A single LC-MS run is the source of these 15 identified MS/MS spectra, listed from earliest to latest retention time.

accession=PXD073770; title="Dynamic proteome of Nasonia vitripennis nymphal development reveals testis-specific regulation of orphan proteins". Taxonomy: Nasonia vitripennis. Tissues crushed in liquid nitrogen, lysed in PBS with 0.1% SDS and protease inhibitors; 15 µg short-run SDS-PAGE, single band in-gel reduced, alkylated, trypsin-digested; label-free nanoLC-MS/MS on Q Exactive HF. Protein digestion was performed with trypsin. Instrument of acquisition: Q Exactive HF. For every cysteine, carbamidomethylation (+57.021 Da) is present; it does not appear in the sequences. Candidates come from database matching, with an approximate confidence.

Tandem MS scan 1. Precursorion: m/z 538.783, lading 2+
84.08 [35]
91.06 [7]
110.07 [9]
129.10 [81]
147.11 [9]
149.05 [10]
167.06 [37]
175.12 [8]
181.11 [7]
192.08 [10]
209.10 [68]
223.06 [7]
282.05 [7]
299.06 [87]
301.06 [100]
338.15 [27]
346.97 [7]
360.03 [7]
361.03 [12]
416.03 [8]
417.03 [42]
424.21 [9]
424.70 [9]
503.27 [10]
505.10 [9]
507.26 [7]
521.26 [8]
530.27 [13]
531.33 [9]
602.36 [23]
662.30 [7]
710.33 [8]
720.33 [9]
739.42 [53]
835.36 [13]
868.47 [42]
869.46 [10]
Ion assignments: y1 at 175.12 | y5 at 531.33 | y6 at 602.36 | y7 at 739.42 | y8 at 868.47 | y9++ at 503.27 | b2 at 209.10 | b3 at 338.15 | a2 at 181.11 | prec-NH3++ at 530.27 | imm. H at 110.07
Sequence: AHEHAATIAR - 0.99
Modified residues: none; Monoisotopic mass: 1075.5523 Da

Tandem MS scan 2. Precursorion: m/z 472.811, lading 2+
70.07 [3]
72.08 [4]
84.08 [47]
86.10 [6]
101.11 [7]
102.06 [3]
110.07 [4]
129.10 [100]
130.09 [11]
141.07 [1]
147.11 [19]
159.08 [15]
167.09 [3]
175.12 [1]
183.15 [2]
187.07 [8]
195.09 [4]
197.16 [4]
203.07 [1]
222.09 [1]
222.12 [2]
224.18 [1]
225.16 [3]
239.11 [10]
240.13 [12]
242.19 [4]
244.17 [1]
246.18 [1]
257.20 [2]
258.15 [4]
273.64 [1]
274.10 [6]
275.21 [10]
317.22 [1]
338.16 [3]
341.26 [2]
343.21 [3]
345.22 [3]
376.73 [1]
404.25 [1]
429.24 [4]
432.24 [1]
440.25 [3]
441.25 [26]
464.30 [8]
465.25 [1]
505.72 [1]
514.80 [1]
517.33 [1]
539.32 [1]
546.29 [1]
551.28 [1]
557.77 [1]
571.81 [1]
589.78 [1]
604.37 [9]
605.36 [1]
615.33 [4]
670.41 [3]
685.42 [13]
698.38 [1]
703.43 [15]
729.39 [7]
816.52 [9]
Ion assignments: y1 at 147.11 | y2 at 275.21 | y3 at 404.25 | y4 at 517.33 | y5 at 604.37 | y6 at 703.43 | y7 at 816.52 | b2 at 242.19 | b3 at 341.26 | b6 at 670.41 | y1-H2O at 129.10 | y1-NH3 at 130.09 | y2-H2O at 257.20 | y6-H2O at 685.42 | y6-H2O++ at 343.21 | b2-H2O at 224.18 | b2-NH3 at 225.16 | a1 at 101.11 | prec-NH3++ at 464.30 | imm. V at 72.08 | imm. K-NH3 at 84.08 | imm. L/I at 86.10 | imm. E at 102.06
Sequence: KLVSIEKK - 0.99
Modified residues: none; Monoisotopic mass: 943.6066 Da

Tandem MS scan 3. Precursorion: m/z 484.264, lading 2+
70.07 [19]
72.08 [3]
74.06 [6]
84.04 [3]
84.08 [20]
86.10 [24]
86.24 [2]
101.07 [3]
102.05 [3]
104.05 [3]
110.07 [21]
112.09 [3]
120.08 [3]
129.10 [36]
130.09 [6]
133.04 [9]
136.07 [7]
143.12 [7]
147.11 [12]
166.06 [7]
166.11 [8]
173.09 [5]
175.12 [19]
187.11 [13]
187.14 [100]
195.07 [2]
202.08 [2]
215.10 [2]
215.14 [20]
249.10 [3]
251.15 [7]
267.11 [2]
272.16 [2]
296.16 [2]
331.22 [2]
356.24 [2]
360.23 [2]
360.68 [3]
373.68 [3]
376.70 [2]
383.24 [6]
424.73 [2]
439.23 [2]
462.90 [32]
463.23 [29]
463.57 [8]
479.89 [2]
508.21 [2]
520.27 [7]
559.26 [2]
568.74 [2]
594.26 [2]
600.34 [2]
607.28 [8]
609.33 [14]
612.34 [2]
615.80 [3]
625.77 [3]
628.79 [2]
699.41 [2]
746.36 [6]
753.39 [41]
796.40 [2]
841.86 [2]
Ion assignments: y1 at 147.11 | y3 at 383.24 | y5 at 609.33 | y7 at 753.39 | b2 at 215.14 | b3 at 272.16 | y1-H2O at 129.10 | y1-NH3 at 130.09 | y8-H2O++ at 424.73 | a1 at 74.06 | a2 at 187.14 | internal EH-H2O at 249.10 | internal EH at 267.11 | imm. P at 70.07 | imm. V at 72.08 | imm. E-H2O at 84.04 | imm. K-NH3 at 84.08 | imm. L/I at 86.10 | imm. E at 102.05 | imm. H at 110.07
Sequence: TLGSPEHVK - 0.98
Modified residues: none; Monoisotopic mass: 966.5134 Da

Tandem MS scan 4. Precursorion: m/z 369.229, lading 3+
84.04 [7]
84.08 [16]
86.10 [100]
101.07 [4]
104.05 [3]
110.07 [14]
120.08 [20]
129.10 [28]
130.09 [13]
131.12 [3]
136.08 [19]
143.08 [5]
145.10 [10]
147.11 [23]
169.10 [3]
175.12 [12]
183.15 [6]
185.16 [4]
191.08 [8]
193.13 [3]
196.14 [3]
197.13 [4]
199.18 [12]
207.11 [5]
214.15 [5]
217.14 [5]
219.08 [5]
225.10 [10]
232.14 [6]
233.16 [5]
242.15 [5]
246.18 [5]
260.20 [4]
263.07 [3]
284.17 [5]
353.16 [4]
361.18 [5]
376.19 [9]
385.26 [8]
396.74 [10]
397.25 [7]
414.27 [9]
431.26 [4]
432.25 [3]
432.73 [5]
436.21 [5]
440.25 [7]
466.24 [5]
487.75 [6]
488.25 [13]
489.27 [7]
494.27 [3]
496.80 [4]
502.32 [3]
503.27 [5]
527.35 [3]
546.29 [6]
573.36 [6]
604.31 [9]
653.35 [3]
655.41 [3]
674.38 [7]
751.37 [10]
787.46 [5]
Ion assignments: y1 at 147.11 | y2 at 246.18 | y4 at 414.27 | y5 at 527.35 | y6 at 655.41 | y7++ at 396.74 | y8++ at 440.25 | y1-H2O at 129.10 | y1-NH3 at 130.09 | y4-NH3 at 397.25 | a2 at 199.18 | internal SHQ at 353.16 | internal LSHQ at 466.24 | imm. Q-NH3 at 84.04 | imm. K-NH3 at 84.08 | imm. L/I at 86.10 | imm. Q at 101.07 | imm. H at 110.07
Sequence: LLSHQLPAVK - 0.99
Modified residues: none; Monoisotopic mass: 1104.6655 Da

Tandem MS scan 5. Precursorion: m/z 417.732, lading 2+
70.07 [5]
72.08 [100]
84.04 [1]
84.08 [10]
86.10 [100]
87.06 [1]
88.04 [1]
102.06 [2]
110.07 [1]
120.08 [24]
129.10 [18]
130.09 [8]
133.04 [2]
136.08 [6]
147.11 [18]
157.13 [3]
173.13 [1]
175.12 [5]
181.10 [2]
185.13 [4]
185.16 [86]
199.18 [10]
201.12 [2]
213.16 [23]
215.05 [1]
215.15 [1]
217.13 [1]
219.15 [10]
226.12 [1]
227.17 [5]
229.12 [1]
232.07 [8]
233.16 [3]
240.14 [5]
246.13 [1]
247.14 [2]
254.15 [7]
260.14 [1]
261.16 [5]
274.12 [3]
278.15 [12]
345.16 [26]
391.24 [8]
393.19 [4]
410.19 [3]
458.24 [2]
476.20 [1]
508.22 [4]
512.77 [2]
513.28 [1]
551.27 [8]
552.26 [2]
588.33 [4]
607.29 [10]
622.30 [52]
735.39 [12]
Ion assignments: y1 at 147.11 | y2 at 278.15 | y3 at 391.24 | y4 at 551.27 | y5 at 622.30 | y6 at 735.39 | b2 at 213.16 | y1-H2O at 129.10 | y1-NH3 at 130.09 | y2-H2O at 260.14 | a2 at 185.16 | internal LA-CO at 157.13 | internal LA at 185.13 | internal AC at 232.07 | internal CL at 274.12 | internal LAC at 345.16 | internal LACL at 458.24 | internal ACLM at 476.20 | imm. V at 72.08 | imm. K-NH3 at 84.08 | imm. L/I at 86.10 | imm. C(cam) at 133.04
Sequence: VLACLMK - 0.99
Modified residues: only the fixed ones; Monoisotopic mass: 833.4503 Da

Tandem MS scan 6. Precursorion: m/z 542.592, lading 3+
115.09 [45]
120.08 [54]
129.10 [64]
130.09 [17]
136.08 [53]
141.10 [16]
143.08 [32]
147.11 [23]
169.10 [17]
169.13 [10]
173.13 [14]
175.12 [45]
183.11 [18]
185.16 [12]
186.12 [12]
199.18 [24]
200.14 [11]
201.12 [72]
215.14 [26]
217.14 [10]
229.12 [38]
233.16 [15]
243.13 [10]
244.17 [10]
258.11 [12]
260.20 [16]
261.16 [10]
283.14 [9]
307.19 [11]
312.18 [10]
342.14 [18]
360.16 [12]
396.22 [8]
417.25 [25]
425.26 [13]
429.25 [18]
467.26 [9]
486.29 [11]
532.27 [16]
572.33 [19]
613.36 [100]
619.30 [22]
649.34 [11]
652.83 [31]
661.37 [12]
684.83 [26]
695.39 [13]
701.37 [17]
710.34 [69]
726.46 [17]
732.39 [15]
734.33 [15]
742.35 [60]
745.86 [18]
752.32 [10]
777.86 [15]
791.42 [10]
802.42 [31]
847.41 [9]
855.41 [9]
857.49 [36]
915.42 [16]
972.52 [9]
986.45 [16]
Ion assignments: y1 at 175.12 | y3 at 417.25 | y4 at 532.27 | y5 at 619.30 | y6 at 732.39 | y7 at 847.41 | y11++ at 684.83 | y12++ at 742.35 | y13++ at 777.86 | b2 at 143.08 | b3 at 258.11 | y11-CH4SO++ at 652.83 | y12-CH4SO++ at 710.34 | y13-CH4SO++ at 745.86 | a2 at 115.09 | imm. F at 120.08
Sequence: AADAM[Oxidation]RFDLSDIER - 0.99
Modified residues: oxidation on M5; Monoisotopic mass: 1624.7515 Da

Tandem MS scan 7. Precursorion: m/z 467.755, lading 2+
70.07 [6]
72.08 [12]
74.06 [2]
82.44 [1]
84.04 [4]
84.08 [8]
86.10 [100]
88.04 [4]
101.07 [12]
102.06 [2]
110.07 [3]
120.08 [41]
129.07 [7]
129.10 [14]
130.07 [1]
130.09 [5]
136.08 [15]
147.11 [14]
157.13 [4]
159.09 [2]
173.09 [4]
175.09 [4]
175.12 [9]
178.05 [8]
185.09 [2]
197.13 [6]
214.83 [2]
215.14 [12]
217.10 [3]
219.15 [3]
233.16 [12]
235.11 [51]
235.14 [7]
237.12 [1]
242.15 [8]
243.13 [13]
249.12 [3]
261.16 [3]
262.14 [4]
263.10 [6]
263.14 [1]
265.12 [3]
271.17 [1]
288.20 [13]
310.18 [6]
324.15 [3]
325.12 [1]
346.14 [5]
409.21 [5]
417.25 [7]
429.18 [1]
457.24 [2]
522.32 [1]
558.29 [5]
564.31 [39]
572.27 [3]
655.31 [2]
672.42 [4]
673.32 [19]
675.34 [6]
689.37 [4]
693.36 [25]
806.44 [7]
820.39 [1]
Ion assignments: y1 at 175.12 | y2 at 288.20 | y3 at 417.25 | y4 at 564.31 | y5 at 693.36 | y6 at 806.44 | b2 at 129.07 | b3 at 242.15 | y2-NH3 at 271.17 | y5-H2O at 675.34 | a2 at 101.07 | internal LE-CO at 215.14 | internal LE at 243.13 | imm. E-H2O at 84.04 | imm. L/I at 86.10 | imm. E at 102.06 | imm. F at 120.08
Sequence: GALEFELR - 0.99
Modified residues: none; Monoisotopic mass: 933.4920 Da

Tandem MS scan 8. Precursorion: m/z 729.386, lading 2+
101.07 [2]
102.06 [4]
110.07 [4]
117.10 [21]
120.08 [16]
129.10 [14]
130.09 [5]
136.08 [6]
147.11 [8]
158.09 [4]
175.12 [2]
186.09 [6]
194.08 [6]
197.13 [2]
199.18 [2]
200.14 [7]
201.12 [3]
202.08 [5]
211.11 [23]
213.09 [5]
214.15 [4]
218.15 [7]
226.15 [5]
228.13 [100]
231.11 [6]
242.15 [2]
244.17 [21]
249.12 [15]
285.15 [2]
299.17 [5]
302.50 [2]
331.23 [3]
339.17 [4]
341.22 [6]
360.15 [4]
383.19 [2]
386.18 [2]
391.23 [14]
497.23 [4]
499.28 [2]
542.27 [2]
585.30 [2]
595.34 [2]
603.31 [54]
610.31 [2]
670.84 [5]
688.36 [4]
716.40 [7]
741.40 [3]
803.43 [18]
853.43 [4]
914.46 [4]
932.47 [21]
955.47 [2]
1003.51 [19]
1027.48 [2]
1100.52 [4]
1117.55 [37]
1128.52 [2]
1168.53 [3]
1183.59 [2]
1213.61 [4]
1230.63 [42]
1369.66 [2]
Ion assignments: y1 at 147.11 | y2 at 244.17 | y3 at 391.23 | y5 at 603.31 | y6 at 716.40 | y7 at 803.43 | y8 at 932.47 | y9 at 1003.51 | y10 at 1117.55 | y11 at 1230.63 | b2 at 228.13 | b3 at 341.22 | y1-H2O at 129.10 | y1-NH3 at 130.09 | y2-H2O at 226.15 | y5-H2O at 585.30 | y8-H2O at 914.46 | y10-NH3 at 1100.52 | y11-NH3 at 1213.61 | y12-H2O++ at 670.84 | b2-NH3 at 211.11 | a2 at 200.14 | internal NA-CO at 158.09 | internal NA at 186.09 | internal SL at 201.12 | internal PD at 213.09 | internal QI-CO at 214.15 | internal QI at 242.15 | internal INA at 299.17 | internal PDF at 360.15 | imm. Q at 101.07 | imm. E at 102.06 | imm. F at 120.08
Sequence: VQINAESLPDFPK - 0.99
Modified residues: none; Monoisotopic mass: 1456.7562 Da

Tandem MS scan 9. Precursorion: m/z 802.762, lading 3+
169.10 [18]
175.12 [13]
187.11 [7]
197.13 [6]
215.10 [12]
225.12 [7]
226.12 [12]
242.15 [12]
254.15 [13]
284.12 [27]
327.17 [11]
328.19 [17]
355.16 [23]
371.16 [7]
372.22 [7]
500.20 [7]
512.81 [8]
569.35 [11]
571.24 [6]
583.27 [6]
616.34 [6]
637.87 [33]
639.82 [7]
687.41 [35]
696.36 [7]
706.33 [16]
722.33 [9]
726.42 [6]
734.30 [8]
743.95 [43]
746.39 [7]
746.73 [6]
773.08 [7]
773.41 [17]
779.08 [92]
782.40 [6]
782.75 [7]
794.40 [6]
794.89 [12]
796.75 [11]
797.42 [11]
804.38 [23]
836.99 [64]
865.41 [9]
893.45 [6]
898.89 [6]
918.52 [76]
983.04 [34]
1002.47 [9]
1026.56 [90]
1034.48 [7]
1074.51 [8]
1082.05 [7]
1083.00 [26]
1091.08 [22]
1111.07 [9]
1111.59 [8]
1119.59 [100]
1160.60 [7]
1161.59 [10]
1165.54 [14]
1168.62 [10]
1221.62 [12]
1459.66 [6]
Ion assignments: y1 at 175.12 | y6 at 726.42 | y9++ at 512.81 | y10++ at 569.35 | y11++ at 637.87 | y12++ at 687.41 | y13++ at 743.95 | y14++ at 836.99 | y15++ at 918.52 | y16++ at 983.04 | y17++ at 1026.56 | y18++ at 1091.08 | y19++ at 1119.59 | y19+++ at 746.73 | y20+++ at 779.08 | b2 at 169.10 | b3 at 226.12 | b4 at 355.16 | b6 at 571.24 | b7 at 734.30 | y19-NH3++ at 1111.07 | a4 at 327.17 | prec-H2O+++ at 796.75 | internal PGE at 284.12 | internal PGES at 371.16 | internal PGESE at 500.20
Sequence: APGESEYWLVHLAARPQVNLR - 0.99
Modified residues: none; Monoisotopic mass: 2405.2604 Da
Likely co-fragmented peptide: ATVLGATVNYPFPQK (2+, m/z 803.44): y3 at 372.22 | y5 at 616.34 | y7 at 893.45 | y11 at 1221.62

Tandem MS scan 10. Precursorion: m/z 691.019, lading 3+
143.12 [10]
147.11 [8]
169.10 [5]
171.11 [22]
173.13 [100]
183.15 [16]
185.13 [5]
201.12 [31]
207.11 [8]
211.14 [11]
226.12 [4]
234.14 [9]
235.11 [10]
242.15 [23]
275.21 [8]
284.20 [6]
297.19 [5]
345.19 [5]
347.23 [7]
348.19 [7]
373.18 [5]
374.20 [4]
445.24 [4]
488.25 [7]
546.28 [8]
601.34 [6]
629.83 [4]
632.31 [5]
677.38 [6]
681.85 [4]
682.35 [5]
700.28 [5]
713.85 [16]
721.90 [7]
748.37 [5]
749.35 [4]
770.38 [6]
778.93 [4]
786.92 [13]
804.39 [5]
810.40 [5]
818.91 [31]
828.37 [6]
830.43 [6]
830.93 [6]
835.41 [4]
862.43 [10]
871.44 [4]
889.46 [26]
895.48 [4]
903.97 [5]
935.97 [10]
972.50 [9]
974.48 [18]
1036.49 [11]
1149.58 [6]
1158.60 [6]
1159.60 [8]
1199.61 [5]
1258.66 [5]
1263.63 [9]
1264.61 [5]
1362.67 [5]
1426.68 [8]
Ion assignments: y1 at 147.11 | y2 at 234.14 | y3 at 347.23 | y6 at 677.38 | y8 at 889.46 | y8++ at 445.24 | y9 at 1036.49 | y10 at 1149.58 | y11 at 1263.63 | y11++ at 632.31 | y12 at 1426.68 | y12++ at 713.85 | y14++ at 818.91 | y15++ at 862.43 | y16++ at 935.97 | b2 at 201.12 | b3 at 348.19 | y8-H2O at 871.44 | y9-CH4SO at 972.50 | y12-CH4SO++ at 681.85 | y14-CH4SO++ at 786.92 | y14-NH3++ at 810.40 | y15-CH4SO++ at 830.43 | y16-CH4SO++ at 903.97 | a2 at 173.13 | internal PI-CO at 183.15 | internal FS-CO at 207.11 | internal PI at 211.14 | internal FS at 235.11 | internal PIYN at 488.25 | internal PIYNI at 601.34 | internal PIYNIM[Oxidation] at 748.37 | y12-CH4SO++ iso1 at 682.35 | y15-CH4SO++ iso1 at 830.93
Sequence: SIFSPIYNIM[Oxidation]PDKSDLSK - 0.99
Modified residues: oxidation on M10; Monoisotopic mass: 2070.0343 Da

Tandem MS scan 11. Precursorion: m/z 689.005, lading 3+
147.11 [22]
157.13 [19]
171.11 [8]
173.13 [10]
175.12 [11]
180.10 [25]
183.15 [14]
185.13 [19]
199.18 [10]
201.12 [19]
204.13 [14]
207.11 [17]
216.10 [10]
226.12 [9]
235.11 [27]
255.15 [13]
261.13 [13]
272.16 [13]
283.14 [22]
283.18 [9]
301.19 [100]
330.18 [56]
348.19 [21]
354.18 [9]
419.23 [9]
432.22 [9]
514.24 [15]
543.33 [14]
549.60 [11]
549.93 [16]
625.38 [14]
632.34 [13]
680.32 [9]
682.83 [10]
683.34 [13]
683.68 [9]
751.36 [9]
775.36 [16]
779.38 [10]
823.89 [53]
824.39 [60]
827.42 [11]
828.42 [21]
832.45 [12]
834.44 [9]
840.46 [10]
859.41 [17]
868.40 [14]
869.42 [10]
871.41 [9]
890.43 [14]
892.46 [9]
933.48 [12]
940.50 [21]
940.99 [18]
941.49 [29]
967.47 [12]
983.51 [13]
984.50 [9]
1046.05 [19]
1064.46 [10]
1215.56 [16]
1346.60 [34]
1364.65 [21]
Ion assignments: y1 at 147.11 | y2 at 204.13 | y3 at 301.19 | y4 at 432.22 | y7 at 868.40 | y8 at 967.47 | y11 at 1364.65 | y11++ at 682.83 | y14++ at 775.36 | y15++ at 823.89 | y16++ at 859.41 | b2 at 235.11 | b3 at 348.19 | b4 at 419.23 | y3-H2O at 283.18 | b3-H2O at 330.18 | a2 at 207.11 | internal APG at 226.12 | internal SIA at 272.16 | internal APGG at 283.14 | y15++ iso1 at 824.39
Sequence: FSIAPGGAPYHVLCYMPGK - 0.99
Modified residues: only the fixed ones; Monoisotopic mass: 2063.9961 Da

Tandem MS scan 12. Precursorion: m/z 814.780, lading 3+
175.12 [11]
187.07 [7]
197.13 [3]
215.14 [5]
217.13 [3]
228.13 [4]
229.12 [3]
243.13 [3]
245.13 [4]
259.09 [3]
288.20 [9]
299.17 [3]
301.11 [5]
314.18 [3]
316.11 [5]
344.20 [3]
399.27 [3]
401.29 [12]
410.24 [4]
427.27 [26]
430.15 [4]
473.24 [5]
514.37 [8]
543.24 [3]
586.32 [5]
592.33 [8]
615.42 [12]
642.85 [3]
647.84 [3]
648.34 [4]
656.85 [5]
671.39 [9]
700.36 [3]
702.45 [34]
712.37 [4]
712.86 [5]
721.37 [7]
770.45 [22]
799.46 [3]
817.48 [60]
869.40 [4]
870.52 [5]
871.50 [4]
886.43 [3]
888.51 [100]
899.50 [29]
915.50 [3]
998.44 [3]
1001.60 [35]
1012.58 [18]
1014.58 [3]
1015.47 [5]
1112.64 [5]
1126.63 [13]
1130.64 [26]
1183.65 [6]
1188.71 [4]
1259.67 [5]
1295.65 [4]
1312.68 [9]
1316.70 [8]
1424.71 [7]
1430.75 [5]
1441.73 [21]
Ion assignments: y1 at 175.12 | y2 at 288.20 | y3 at 401.29 | y4 at 514.37 | y5 at 615.42 | y6 at 702.45 | y7 at 817.48 | y8 at 888.51 | y9 at 1001.60 | y10 at 1130.64 | y11 at 1259.67 | y12 at 1316.70 | y13 at 1430.75 | b3 at 314.18 | b4 at 427.27 | b6 at 671.39 | b7 at 770.45 | b8 at 899.50 | b9 at 1012.58 | b10 at 1126.63 | b11 at 1183.65 | b11++ at 592.33 | b12 at 1312.68 | b12++ at 656.85 | b13 at 1441.73 | b13++ at 721.37 | y7-H2O at 799.46 | y10-H2O at 1112.64 | b4-NH3 at 410.24 | b12-NH3 at 1295.65 | b12-H2O++ at 647.84 | b13-NH3 at 1424.71 | b13-H2O++ at 712.37 | b13-NH3++ at 712.86 | a4 at 399.27 | a8 at 871.50 | internal GE at 187.07 | internal TI-H2O at 197.13 | internal TI at 215.14 | internal PF-CO at 217.13 | internal LN at 228.13 | internal VE at 229.12 | internal EL at 243.13 | internal PF at 245.13 | internal EE at 259.09 | internal GQL at 299.17 | internal NGE at 301.11 | internal GEE at 316.11 | internal PFV at 344.20 | internal NGEE at 430.15 | internal PFVE at 473.24 | internal PFVEL at 586.32 | internal PFVELN at 700.36 | b12-H2O++ iso1 at 648.34
Sequence: KGQLPFVELNGEEIADSTIILR - 0.99
Modified residues: none; Monoisotopic mass: 2441.3166 Da

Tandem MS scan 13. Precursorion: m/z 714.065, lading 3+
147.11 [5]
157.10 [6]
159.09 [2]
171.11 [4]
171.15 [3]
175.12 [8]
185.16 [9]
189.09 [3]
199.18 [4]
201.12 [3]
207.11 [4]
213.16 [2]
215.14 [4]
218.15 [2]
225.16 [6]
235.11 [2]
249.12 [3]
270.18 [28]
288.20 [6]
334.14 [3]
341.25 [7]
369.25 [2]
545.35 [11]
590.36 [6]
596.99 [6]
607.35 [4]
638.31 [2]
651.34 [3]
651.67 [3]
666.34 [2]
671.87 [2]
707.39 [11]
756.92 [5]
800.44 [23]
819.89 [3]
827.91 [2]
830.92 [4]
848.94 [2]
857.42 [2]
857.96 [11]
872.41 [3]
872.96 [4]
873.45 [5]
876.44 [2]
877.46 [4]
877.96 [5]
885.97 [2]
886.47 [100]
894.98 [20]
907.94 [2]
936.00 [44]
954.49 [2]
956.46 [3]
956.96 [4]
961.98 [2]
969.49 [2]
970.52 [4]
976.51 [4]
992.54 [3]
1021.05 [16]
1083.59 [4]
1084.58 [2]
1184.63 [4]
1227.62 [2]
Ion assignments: y1 at 175.12 | y4 at 545.35 | y10++ at 607.35 | y11++ at 671.87 | y12++ at 707.39 | y13++ at 756.92 | y14++ at 800.44 | y15++ at 857.96 | y16++ at 886.47 | y17++ at 936.00 | y18++ at 992.54 | y19++ at 1021.05 | b2 at 157.10 | b3 at 270.18 | b4 at 369.25 | y9-NH3 at 1083.59 | y16-H2O++ at 877.46 | y16-NH3++ at 877.96 | a4 at 341.25 | internal GL at 171.11 | internal LV-CO at 185.16 | internal LV at 213.16 | internal TL at 215.14
Sequence: VGLVGDSVAEIAQQLDTLRR - 0.99
Modified residues: none; Monoisotopic mass: 2139.1648 Da

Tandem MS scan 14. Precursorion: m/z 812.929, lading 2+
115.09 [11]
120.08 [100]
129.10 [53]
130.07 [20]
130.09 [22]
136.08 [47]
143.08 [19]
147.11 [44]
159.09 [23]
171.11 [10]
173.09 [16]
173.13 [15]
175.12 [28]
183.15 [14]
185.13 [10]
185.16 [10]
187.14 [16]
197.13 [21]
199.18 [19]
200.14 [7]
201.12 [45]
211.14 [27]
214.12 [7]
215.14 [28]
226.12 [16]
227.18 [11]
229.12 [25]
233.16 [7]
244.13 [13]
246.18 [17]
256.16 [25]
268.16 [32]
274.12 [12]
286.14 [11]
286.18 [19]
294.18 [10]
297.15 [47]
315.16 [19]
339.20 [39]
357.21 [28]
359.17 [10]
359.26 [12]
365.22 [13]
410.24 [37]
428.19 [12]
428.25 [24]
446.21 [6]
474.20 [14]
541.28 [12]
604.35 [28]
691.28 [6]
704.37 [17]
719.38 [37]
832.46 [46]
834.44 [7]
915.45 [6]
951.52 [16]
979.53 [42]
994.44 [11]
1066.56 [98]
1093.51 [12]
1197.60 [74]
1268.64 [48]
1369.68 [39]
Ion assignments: y1 at 147.11 | y2 at 246.18 | y3 at 359.26 | y5 at 604.35 | y6 at 719.38 | y7 at 832.46 | y8 at 979.53 | y9 at 1066.56 | y10 at 1197.60 | y11 at 1268.64 | y12 at 1369.68 | b2 at 143.08 | b3 at 256.16 | b4 at 357.21 | b5 at 428.25 | y1-H2O at 129.10 | y1-NH3 at 130.09 | b4-H2O at 339.20 | b5-H2O at 410.24 | b6-H2O at 541.28 | a2 at 115.09 | internal TA at 173.09 | internal AL at 185.13 | internal LT-CO at 187.14 | internal LT-H2O at 197.13 | internal LD-CO at 201.12 | internal LT at 215.14 | internal LD at 229.12 | internal ALT-H2O at 268.16 | internal ALT at 286.18 | internal NML at 359.17 | internal LDNM at 474.20 | imm. F at 120.08
Sequence: AALTAMSFLDNMLVK - 0.99
Modified residues: none; Monoisotopic mass: 1623.8364 Da

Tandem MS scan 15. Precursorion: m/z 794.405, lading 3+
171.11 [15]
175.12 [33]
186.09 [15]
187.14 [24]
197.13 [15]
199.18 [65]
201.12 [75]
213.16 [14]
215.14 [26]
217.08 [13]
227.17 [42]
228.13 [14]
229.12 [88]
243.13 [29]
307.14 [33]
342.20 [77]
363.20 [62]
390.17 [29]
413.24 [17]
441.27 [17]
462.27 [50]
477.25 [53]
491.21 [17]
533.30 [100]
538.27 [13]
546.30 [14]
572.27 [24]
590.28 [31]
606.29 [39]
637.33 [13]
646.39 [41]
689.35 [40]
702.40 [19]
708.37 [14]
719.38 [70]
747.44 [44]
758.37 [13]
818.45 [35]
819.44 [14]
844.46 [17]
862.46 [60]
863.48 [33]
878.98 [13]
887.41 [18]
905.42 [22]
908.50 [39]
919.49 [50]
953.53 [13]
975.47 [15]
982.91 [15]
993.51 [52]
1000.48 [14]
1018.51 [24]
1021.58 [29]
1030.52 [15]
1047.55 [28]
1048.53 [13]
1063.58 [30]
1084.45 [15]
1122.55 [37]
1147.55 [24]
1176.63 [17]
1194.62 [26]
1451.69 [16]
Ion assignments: y2 at 307.14 | y4 at 477.25 | y5 at 606.29 | y6 at 719.38 | y7 at 818.45 | y8 at 919.49 | y9 at 1047.55 | y10 at 1194.62 | b2 at 229.12 | b3 at 342.20 | b4 at 441.27 | y9-NH3 at 1030.52 | a2 at 201.12
Sequence: DLLVANTTETEFQTVLEGLCK - 0.99
Modified residues: only the fixed ones; Monoisotopic mass: 2380.1832 Da
Likely co-fragmented peptide: LIPYETVVSELEM[Oxidation]DTIAVSTR (3+, m/z 794.74): y1 at 175.12 | b2 at 227.17 | y3 at 363.20 | y4 at 462.27 | y5 at 533.30 | y6 at 646.39 | y7 at 747.44 | y8 at 862.46